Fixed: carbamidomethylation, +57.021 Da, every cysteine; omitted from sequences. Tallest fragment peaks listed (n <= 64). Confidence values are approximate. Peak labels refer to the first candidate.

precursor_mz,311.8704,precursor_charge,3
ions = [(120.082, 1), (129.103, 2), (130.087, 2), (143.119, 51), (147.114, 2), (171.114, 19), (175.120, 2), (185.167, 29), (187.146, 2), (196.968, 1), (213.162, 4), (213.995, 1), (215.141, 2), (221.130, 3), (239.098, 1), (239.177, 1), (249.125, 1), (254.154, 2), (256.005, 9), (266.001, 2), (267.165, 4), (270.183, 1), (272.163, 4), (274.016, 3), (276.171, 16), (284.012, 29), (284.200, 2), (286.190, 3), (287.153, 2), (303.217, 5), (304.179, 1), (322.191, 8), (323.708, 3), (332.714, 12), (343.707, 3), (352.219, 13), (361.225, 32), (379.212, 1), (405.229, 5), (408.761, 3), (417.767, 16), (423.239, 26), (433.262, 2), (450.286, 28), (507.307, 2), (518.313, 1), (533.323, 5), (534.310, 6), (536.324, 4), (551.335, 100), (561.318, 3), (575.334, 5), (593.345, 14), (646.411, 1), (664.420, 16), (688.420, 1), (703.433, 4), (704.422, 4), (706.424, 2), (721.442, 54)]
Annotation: imm(F) at 120.082 | y1-H2O at 129.103 | y1-NH3 at 130.087 | int(IG-CO) at 143.119 | y1 at 147.114 | int(IG) at 171.114 | a2 at 185.167 | int(LT-CO) at 187.146 | b2 at 213.162 | int(LT) at 215.141 | int(TF-CO) at 221.130 | int(TF) at 249.125 | int(GLT-H2O) at 254.154 | y4-H2O++ at 267.165 | b3 at 270.183 | int(GLT) at 272.163 | y4++ at 276.171 | int(IGL) at 284.200 | y2-NH3 at 286.190 | y2 at 303.217 | int(FR) at 304.179 | y5-H2O++ at 323.708 | y5++ at 332.714 | y6-H2O++ at 352.219 | y6++ at 361.225 | int(TFR) at 405.229 | y7-H2O++ at 408.761 | y7++ at 417.767 | y3-NH3 at 433.262 | y3 at 450.286 | int(LTFR) at 518.313 | y4-H2O at 533.323 | y4-NH3 at 534.310 | y4 at 551.335 | y5-H2O at 646.411 | y5 at 664.420 | y6-H2O at 703.433 | y6-NH3 at 704.422 | y6 at 721.442
Possible peptides: {"VIGLTFRK": "uncertain", "VLGLTFRK": "uncertain"}
I/L variants: identical fragment masses.

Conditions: organism=Homo sapiens. Peptides were fragmented with HCD.